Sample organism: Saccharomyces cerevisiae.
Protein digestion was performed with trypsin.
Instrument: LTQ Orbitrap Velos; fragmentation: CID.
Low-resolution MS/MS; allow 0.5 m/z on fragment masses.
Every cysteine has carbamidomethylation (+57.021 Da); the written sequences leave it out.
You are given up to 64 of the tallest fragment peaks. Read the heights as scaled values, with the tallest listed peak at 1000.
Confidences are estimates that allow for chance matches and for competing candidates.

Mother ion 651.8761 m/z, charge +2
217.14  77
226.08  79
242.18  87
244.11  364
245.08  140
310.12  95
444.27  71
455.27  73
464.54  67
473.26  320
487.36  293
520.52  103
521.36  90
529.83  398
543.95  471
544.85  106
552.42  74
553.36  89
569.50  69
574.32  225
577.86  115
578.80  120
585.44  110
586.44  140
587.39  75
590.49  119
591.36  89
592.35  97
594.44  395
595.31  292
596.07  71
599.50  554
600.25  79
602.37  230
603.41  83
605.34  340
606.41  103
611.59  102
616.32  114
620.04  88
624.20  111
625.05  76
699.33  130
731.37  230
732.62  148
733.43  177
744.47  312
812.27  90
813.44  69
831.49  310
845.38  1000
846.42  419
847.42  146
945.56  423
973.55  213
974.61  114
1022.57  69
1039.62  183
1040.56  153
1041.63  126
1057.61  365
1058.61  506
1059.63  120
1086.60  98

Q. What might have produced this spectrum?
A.
1. IMLNSGITPTKK, confident

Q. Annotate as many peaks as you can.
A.
473.26 y4
574.32 y5
744.47 y7
831.49 y8
945.56 y9
1058.61 y10
529.83 y10²⁺
245.08 b2
616.32 b6
578.80 b11²⁺
217.14 a2
444.27 a4
1059.63 y10 M+1

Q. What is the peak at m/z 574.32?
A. Peak at m/z 574.32, assigned y5: the last 5 residues (TPTKK), charge 1+.

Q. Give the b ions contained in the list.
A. b2, b6 and b11.

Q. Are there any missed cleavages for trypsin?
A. The peptide has 1, after K11.